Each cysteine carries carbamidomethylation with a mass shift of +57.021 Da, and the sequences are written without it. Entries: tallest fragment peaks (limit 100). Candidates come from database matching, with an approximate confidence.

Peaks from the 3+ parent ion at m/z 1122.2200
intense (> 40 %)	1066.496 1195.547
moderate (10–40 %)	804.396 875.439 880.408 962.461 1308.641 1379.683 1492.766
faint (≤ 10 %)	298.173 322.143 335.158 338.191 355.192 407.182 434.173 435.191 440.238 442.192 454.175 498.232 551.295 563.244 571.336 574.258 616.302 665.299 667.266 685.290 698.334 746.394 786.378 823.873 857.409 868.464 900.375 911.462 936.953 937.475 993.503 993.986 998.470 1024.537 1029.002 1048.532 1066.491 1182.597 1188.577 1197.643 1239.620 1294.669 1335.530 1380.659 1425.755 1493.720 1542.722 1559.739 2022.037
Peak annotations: {"335.158": "y2", "435.191": "b4", "563.244": "b5", "698.334": "y5", "786.378": "b8-H2O", "804.396": "b8", "857.409": "b9-H2O", "875.439": "b9", "962.461": "b10", "1066.496": "y9", "1188.577": "b12", "1195.547": "y10", "1308.641": "y11", "1379.683": "y12", "1492.766": "y13"}
Peptide call: EAAYQAGLASPENSEQLIIALEPEAASIYCR [90%]
Modifications: only the fixed ones
Bond coverage: 13 of 30
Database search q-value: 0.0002
Neutral mass: 3363.638 Da

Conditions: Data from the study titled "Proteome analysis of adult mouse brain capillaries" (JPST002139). The sample is from Mus musculus. Sample details: time: adult. The protein sample was treated with trypsin for digestion. These spectra were measured on TripleTOF 5600.